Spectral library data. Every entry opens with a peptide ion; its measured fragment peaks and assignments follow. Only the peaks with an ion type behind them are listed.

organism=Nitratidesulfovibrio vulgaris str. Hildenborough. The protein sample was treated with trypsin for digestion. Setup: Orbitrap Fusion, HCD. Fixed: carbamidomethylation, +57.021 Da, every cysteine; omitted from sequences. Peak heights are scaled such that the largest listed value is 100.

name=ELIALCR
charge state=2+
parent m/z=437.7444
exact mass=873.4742
peak 133.044 2 [imm. C(cam)]
peak 157.134 6 [internal IA-CO]
peak 158.093 1 [y1-NH3]
peak 175.120 22 [y1]
peak 185.129 6 [internal IA]
peak 215.140 42 [a2]
peak 225.124 6 [b2-H2O]
peak 243.135 11 [b2]
peak 318.124 13 [y2-NH3]
peak 335.151 18 [y2]
peak 338.209 8 [b3-H2O]
peak 431.208 5 [y3-NH3]
peak 448.236 32 [y3]
peak 502.246 2 [y4-NH3]
peak 519.273 100 [y4]
peak 632.358 52 [y5]
Estimated probability: 0.99

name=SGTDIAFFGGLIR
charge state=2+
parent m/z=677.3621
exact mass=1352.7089
peak 120.081 5 [imm. F]
peak 145.061 4 [b2]
peak 175.119 8 [y1]
peak 199.072 4 [internal TD-H2O]
peak 217.081 3 [internal TD]
peak 228.099 4 [b3-H2O]
peak 246.109 4 [b3]
peak 343.126 11 [b4-H2O]
peak 352.167 3 [internal FFG]
peak 361.137 19 [b4]
peak 446.226 10 [a5]
peak 456.212 3 [b5-H2O]
peak 474.222 3 [b5]
peak 515.332 20 [y5]
peak 662.400 28 [y6]
peak 809.470 50 [y7]
peak 880.508 100 [y8]
peak 993.592 15 [y9]
peak 1108.614 4 [y10]
Estimated probability: 0.99

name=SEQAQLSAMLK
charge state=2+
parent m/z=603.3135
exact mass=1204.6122
peak 101.071 23 [imm. Q]
peak 147.113 22 [y1]
peak 189.088 77 [a2]
peak 217.083 70 [b2]
peak 260.199 19 [y2]
peak 345.140 15 [b3]
peak 462.276 20 [y4]
peak 486.275 23 [y9-H2O++]
peak 549.311 66 [y5]
peak 662.397 51 [y6]
peak 773.427 29 [y7-NH3]
peak 790.453 28 [y7]
peak 861.488 100 [y8]
peak 989.548 26 [y9]
Estimated probability: 0.99

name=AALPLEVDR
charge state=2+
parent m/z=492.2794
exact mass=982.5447
peak 143.082 8 [b2]
peak 175.120 34 [y1]
peak 364.702 45 [y6++]
peak 389.215 8 [y3]
peak 518.260 29 [y4]
peak 631.344 23 [y5]
peak 728.397 100 [y6]
Estimated probability: 0.99

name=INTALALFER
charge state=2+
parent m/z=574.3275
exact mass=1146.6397
peak 175.119 22 [y1]
peak 200.140 21 [a2]
peak 211.108 12 [b2-NH3]
peak 216.099 13 [internal NT]
peak 228.135 37 [b2]
peak 311.172 34 [b3-H2O]
peak 329.182 11 [b3]
peak 451.233 9 [y3]
peak 451.759 10 [y8-H2O++]
peak 508.783 9 [y9-H2O++]
peak 564.317 28 [y4]
peak 635.354 94 [y5]
peak 748.439 88 [y6]
peak 819.472 55 [y7]
peak 920.523 100 [y8]
peak 1016.555 8 [y9-H2O]
peak 1034.565 29 [y9]
Estimated probability: 0.99